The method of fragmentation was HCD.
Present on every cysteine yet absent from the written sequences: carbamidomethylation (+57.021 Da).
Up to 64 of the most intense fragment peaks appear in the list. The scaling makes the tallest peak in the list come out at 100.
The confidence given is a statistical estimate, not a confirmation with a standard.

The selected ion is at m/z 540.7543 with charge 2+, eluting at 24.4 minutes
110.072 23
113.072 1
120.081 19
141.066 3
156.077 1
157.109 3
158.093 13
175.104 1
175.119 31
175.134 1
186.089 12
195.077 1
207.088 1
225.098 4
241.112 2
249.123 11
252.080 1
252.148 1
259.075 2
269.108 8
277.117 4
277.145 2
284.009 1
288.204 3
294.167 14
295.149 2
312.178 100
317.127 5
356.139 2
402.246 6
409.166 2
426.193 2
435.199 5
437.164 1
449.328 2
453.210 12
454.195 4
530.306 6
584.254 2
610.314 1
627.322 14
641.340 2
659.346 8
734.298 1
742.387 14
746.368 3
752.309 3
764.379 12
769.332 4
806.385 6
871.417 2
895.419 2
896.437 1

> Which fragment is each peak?
- 175.119: y1+ +R
- 312.178: y2+ +H
- 627.322: y5+ +SLD
- 764.379: y6+ +H
- 895.419: y7+ +M
- 186.089: b2+ +NA
- 317.127: b3+ +M
- 454.195: b4+ +H
- 769.332: b7+ +SLD
- 157.109: y1-H2O+
- 294.167: y2-H2O+
- 295.149: y2-NH3+
- 746.368: y6-H2O+
- 437.164: b4-NH3+
- 752.309: b7-NH3+
- 158.093: a2+
- 426.193: a4+
- 207.088: internal HS-H2O
- 225.098: internal HS
- 241.112: internal MH-CO
- 269.108: internal MH
- 356.139: internal MHS
- 453.210: internal HSLD
- 110.072: imm(H)

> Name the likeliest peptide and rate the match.
NAMHSLDHR [98%]

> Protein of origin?
Activated CDC42 kinase 1 (TNK2, Q07912), residues 179 to 187.

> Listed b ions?
b2, b3, b4 and b7.

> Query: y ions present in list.
y1, y2, y5, y6 and y7.